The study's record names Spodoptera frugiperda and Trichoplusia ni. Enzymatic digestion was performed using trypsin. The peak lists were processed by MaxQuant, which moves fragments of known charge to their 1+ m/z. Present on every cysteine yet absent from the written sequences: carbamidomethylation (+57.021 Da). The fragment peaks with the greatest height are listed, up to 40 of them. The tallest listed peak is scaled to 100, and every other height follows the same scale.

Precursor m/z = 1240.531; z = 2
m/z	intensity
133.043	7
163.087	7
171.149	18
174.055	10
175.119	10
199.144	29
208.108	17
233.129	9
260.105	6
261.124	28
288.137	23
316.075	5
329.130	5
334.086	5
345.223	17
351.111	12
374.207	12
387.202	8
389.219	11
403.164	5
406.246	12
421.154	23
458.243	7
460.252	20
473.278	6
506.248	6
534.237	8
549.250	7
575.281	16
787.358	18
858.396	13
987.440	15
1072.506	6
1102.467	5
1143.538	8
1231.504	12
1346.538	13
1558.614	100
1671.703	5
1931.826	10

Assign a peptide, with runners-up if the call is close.
VVW(kyn)CPYIPDDEDEAPDDDVAR
Probability: 90%
Other candidates: n/a

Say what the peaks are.
y1+ +R 175.119
y3+ +VA 345.223
y4+ +D 460.252
y5+ +D 575.281
y7+ +PD 787.358
y8+ +A 858.396
y9+ +E 987.440
y10+ +D 1102.467
y11+ +E 1231.504
y12+ +D 1346.538
y14+ +PD 1558.614
y15+ +I 1671.703
y17+ +PY 1931.826
b2+ +VV 199.144
b3+ +W(kyn) 389.219
b4+ +C 549.250
a2+ 171.149
internal-PY-CO 233.129
internal-PY 261.124
internal-W(kyn)C 351.111
internal-PYI 374.207
internal-CPY 421.154
internal-CPYI 534.237
immonium C(cam) 133.043

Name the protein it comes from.
LOW QUALITY PROTEIN: enhancer of mRNA-decapping protein 4 (LOC118273582, A0A9R0ENE5, Spodoptera frugiperda), residues 178 to 198 (not unique: other genes encoding it, 1).

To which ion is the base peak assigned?
The identity of the m/z 1558.614 peak is y14+: the last 14 residues (PDDEDEAPDDDVAR), charge 1+.

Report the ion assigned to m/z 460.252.
m/z 460.252 is assigned as y4+, that is, the last 4 residues (DVAR), charge 1+.

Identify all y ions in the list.
y1, y3, y4, y5, y7, y8, y9, y10, y11, y12, y14, y15 and y17.